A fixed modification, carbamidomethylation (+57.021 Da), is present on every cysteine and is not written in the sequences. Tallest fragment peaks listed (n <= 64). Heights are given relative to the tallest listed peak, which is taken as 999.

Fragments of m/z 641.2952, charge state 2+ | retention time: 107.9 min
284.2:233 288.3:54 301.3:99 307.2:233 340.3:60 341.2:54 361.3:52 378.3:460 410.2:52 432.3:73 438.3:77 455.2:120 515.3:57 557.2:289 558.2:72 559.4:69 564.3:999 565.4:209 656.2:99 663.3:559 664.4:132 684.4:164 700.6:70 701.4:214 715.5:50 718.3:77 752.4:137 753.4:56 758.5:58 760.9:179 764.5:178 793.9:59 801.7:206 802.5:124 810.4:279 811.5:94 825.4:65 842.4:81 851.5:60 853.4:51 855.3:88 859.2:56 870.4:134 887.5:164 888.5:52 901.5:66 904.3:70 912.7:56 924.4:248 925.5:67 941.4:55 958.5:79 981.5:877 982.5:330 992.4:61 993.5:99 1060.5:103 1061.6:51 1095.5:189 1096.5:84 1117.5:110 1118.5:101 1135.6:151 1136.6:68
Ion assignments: y4 564.3 | y8 981.5 | y5 663.3 | y3 378.3 | y8 13C 982.5 | y6 810.4 | y7 924.4 | y2 307.2 | b2-NH3 284.2 | b6-NH3 701.4 | y4 13C 565.4 | y9 1095.5 | b7-NH3 887.5 | b9 1135.6 | y5 13C 664.4 | b4-NH3 455.2 | b9-H2O 1117.5 | b2 301.3 | y6 13C 811.5 | y9 13C 1096.5 | b8-NH3 958.5 | b6 718.3 | b7 904.3 | b9 13C 1136.6 | y7 13C 925.5 | b3-H2O 340.3 | b7-NH3 13C 888.5
Top candidate: WNGNFVWACK
Estimated confidence: confident, 99%
Modified residues: only the fixed ones
Error: -0.2 ppm
Explained intensity: 65%
Cleavages seen: 9 of 9
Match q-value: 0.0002
Observed mass: 1280.576 Da
Order taken from the database: none

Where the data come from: Conditions of this sample: organism: Bdellovibrio bacteriovorus; material: cells; extract: sucrose gradient top fraction (soluble cytosolic proteins); method: LTQ Orbitrap Velos, CID, 120 min stepped gradient. Peptides were produced with trypsin as the protease. Peptide fragmentation: CID. Expect fragment mass errors of up to 0.5 m/z.